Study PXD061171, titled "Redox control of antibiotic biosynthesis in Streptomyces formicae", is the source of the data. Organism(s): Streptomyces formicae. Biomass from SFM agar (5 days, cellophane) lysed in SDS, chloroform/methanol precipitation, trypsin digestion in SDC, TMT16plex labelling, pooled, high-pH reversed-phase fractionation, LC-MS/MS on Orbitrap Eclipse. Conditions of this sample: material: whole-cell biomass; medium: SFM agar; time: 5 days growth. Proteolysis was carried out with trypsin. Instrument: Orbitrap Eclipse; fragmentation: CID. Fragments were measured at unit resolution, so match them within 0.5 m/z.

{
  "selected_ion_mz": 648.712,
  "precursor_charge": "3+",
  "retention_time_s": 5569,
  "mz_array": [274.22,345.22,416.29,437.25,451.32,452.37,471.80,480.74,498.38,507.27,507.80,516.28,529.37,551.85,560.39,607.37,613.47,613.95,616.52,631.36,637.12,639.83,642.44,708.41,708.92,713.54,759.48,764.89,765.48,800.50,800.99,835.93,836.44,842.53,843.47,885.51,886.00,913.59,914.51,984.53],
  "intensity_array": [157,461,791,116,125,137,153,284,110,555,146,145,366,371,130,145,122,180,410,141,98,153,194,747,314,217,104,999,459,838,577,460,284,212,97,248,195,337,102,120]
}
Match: [+304.2071]-ALAAQNSAAEALLAAVR
Assignment confidence: 0.99
Monoisotopic mass: 1943.1125 Da
Bonds covered: 13 of 16
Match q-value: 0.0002
From protein: DUF541 domain-containing protein (KY5_7156, A0A291QL26)
Protein's organism: Streptomyces formicae
Stretches of unproven order: A1-A3, N6-S7
Peaks accounted for:
m/z 274.22: y2
m/z 345.22: y3
m/z 416.29: y4
m/z 529.37: y5
m/z 642.44: y6
m/z 713.54: y7
m/z 842.53: y8
m/z 913.59: y9
m/z 984.53: y10
m/z 560.39: b3
m/z 631.36: b4
m/z 759.48: b5
m/z 516.28: b8^2
m/z 551.85: b9^2
m/z 616.52: b10^2
m/z 708.41: b12^2
m/z 764.89: b13^2
m/z 800.50: b14^2
m/z 835.93: b15^2
m/z 885.51: b16^2
m/z 613.47: b4-H2O
m/z 507.27: b8-H2O^2
m/z 607.37: b10-H2O^2
m/z 843.47: y8+i
m/z 914.51: y9+i